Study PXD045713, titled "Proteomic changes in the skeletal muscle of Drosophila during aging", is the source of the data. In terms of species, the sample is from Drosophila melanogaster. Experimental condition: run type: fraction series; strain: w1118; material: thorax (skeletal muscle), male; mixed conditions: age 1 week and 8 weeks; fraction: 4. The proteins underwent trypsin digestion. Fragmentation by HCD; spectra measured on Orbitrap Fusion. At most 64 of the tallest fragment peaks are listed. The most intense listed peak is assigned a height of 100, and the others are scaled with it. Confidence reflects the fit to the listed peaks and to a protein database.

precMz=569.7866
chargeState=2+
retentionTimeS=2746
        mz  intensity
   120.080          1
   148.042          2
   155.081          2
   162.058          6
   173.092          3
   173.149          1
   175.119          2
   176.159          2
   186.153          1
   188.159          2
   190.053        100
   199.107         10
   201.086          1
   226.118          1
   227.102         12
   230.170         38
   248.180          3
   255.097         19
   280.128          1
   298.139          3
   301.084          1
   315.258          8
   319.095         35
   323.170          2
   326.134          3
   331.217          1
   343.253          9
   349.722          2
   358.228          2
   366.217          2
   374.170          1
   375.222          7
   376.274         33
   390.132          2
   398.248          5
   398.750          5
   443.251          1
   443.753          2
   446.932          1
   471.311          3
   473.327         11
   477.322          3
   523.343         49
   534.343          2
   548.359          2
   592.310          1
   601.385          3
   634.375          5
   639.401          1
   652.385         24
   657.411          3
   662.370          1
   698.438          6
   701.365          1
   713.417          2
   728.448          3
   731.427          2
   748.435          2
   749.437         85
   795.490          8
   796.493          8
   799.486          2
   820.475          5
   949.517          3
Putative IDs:
  [Acetyl]-M[Oxidation]EAPEFK[TMT6plex]	confident, 99%
Modifications: acetylation on the N-terminus, oxidation on M1 and a TMT 6/10/11-plex tag on K7 | Molecular formula: C48[13C]4H80N9[15N]O16S | Calculated mass: 1137.5579 Da | Cleavages seen: 6 of 6 | Measured neutral mass: 1137.559 Da | Order taken from the database: none
Matched peaks:
m/z 190.05: b1
m/z 749.44: y4
m/z 523.34: y2
m/z 230.17: intact tag
m/z 319.10: b2
m/z 376.27: y1
m/z 652.39: y3
m/z 255.10: b2-CH4SO
m/z 227.10: int PE
m/z 199.11: int PE-CO
m/z 375.22: y4++
m/z 162.06: a1
m/z 634.38: y3-H2O
m/z 820.48: y5
m/z 949.52: y6
m/z 326.13: b3-CH4SO
m/z 298.14: int EAP
m/z 173.09: int EA-CO
m/z 366.22: y4-H2O++
m/z 731.43: y4-H2O
m/z 390.13: b3
m/z 280.13: int EAP-H2O
m/z 120.08: Imm-F
m/z 301.08: b2-H2O
m/z 201.09: int EA
m/z 374.17: int PEF
Another precursor seems to contribute: [TMT6plex]-QLVSAATGTTATK[TMT6plex], charge 3, m/z 569.67; its peaks: b2 471.31, y2 477.32, y3 548.36, b4 657.41, b5 728.45, b6 799.49